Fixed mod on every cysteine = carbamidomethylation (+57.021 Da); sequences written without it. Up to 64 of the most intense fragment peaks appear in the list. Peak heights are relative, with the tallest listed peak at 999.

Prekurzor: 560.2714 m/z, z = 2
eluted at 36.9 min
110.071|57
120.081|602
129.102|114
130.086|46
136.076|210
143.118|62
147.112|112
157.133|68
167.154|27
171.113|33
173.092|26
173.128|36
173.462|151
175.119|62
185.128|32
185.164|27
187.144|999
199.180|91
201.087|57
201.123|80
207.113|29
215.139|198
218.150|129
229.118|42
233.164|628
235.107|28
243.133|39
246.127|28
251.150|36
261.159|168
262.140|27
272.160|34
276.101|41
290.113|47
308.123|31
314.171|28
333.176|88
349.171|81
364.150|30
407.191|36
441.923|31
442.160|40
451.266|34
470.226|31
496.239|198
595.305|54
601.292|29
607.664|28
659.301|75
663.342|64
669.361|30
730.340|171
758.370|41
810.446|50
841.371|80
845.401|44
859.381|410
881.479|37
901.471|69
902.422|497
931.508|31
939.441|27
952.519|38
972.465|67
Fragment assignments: -
ID: unknown

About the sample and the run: The digest was prepared with trypsin. MS/MS on Orbitrap Fusion, fragmentation by HCD.